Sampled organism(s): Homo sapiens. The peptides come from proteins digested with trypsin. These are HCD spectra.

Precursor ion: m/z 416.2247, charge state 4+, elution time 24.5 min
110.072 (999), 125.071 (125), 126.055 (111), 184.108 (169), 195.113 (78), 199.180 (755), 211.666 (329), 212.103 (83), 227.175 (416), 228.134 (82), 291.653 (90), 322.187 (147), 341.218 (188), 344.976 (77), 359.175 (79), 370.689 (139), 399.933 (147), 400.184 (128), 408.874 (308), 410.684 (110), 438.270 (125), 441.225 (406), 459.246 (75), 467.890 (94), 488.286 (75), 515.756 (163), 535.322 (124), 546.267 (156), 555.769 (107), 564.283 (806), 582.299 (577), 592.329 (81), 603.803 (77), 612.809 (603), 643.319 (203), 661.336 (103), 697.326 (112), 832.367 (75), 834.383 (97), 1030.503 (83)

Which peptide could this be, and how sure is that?
LLNPPPPVHDPNHSK (confident)

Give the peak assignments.
110.072: imm. H | 184.108: internal NP-CO | 195.113: internal PP | 199.180: a2 | 212.103: internal NP | 227.175: b2 | 228.134: internal LN | 291.653: y5++ | 341.218: b3 | 408.874: y11+++ | 438.270: b4 | 441.225: y12+++ | 488.286: internal PPPPV | 515.756: y9++ | 535.322: b5 | 546.267: internal PPVHD | 555.769: y10-NH3++ | 564.283: y10++ | 582.299: y5 | 603.803: y11-H2O++ | 612.809: y11++ | 643.319: internal PPPVHD | 661.336: y12++ | 697.326: y6 | 834.383: y7 | 1030.503: y9

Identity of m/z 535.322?
The annotation at m/z 535.322 is b5, which stands for the first 5 residues (LLNPP), charge 1+.

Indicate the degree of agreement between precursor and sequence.
Compared with the calculated m/z (416.2244), the error amounts to +0.7 ppm.

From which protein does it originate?
KAT8 regulatory NSL complex subunit 1 (KANSL1, Q7Z3B3), residues 771 to 785.

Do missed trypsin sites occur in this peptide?
There are none.